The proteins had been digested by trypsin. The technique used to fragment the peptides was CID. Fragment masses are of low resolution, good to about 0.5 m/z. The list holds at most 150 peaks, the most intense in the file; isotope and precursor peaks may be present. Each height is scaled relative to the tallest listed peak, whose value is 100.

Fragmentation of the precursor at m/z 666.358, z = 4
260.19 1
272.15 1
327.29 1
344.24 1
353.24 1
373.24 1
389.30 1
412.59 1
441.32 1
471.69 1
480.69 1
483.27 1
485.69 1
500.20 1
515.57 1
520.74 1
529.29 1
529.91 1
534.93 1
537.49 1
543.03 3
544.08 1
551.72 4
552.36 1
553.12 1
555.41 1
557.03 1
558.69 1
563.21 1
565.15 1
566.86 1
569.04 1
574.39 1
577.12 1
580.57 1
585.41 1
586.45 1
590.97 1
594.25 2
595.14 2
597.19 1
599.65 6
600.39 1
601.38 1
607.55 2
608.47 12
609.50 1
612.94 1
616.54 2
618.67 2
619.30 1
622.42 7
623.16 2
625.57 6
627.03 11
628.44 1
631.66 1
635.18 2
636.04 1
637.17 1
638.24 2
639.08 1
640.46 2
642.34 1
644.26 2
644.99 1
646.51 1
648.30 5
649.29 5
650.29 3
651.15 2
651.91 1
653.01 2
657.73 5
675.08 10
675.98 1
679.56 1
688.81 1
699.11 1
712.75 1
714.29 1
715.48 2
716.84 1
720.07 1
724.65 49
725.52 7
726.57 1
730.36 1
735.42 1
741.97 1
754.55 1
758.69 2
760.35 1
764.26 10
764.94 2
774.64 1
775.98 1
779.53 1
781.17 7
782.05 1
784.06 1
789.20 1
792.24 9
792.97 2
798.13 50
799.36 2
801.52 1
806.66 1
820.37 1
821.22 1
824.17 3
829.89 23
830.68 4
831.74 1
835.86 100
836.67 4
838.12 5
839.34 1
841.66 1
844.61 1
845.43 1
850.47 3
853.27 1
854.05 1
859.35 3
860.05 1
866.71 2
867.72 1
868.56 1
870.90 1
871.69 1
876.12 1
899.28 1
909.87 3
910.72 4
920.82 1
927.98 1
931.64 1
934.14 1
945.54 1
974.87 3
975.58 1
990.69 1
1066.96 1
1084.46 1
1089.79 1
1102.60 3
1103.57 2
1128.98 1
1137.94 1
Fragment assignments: 625.57 = y10^2+, 675.08 = y11^2+, 724.65 = y12^2+, 781.17 = y13^2+, 838.12 = y14^2+, 798.13 = y21^3+, 835.86 = y22^3+, 1102.60 = b11, 551.72 = b11^2+, 608.47 = b12^2+, 764.26 = b15^2+ or y20^3+, 792.24 = y21-NH3^3+ or y21-H2O^3+, 1103.57 = b11 iso1
Likeliest peptide: SALTDKVESGNIVVLDELKFDEIK 99%
Modifications: none | Calculated monoisotopic mass: 2661.4113 Da | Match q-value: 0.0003 | Protein match: Large ribosomal subunit protein uL4 (rplD, A0A1M5ZRQ2) | Position in protein: 112-135 | Protein's organism: Butyrivibrio fibrisolvens | Residues the ladder does not order: S1-A2, T4-G10, L15-K24